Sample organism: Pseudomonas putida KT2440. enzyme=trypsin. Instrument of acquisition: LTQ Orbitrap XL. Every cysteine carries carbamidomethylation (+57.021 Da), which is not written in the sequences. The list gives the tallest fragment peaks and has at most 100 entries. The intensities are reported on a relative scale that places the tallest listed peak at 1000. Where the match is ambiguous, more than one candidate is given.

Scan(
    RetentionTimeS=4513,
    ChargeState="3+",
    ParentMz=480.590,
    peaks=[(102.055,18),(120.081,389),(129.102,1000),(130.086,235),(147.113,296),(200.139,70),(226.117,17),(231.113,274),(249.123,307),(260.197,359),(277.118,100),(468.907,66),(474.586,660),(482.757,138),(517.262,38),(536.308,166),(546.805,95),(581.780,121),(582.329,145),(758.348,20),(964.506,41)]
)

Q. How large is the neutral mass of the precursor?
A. In daltons, 1438.748, from (m/z − 1.00728) × 3.

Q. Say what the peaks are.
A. 102.06 a1, 120.08 immonium F, 129.10 y1-18, 130.09 y1-17, 147.11 y1, 200.14 AK internal, 249.12 a2, 260.20 y2, 277.12 b2, 474.59 precursor-18(3+), 482.76 y8(2+), 517.26 b9-18(2+), 536.31 y4, 546.81 y9(2+), 581.78 b10-18(2+), 582.33 y10(2+), 758.35 b7-18, 964.51 y8

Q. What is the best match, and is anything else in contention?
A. EFAKGQDKFEIK
Certainty: 0.99

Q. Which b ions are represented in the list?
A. b2.

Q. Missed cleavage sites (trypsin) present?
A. 2, after K4 and K8.

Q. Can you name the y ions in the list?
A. y1, y2, y4, y8, y9 and y10.